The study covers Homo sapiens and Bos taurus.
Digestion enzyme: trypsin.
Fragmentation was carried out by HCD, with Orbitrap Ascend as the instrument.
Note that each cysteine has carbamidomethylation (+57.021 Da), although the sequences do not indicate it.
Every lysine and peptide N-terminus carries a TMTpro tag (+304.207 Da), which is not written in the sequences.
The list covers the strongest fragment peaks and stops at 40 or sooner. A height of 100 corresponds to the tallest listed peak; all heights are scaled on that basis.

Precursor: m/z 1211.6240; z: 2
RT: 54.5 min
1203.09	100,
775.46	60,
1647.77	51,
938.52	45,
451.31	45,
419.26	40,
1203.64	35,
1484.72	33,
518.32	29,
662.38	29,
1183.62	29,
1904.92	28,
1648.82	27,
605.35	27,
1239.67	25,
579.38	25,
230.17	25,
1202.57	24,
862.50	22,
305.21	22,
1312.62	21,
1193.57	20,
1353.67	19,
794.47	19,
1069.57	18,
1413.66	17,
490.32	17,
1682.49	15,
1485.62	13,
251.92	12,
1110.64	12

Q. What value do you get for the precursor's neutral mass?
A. With 1.00728 as the proton mass, (m/z − 1.00728) × 2 = 2421.233 Da.

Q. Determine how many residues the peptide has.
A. Number of residues: 17.

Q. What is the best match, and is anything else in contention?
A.
* NVSGISFTENMGSSQQK: 0.99

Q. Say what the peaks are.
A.
| m/z | ion |
|---|---|
| 451.31 | y1 |
| 579.38 | y2 |
| 794.47 | y4 |
| 938.52 | y6 |
| 1069.57 | y7 |
| 1183.62 | y8 |
| 1312.62 | y9 |
| 1647.77 | y12 |
| 1904.92 | y15 |
| 419.26 | b1 |
| 518.32 | b2 |
| 605.35 | b3 |
| 662.38 | b4 |
| 775.46 | b5 |
| 862.50 | b6 |
| 1239.67 | b9 |
| 1353.67 | b10 |
| 1484.72 | b11 |
| 490.32 | a2 |
| 305.21 | intact tag |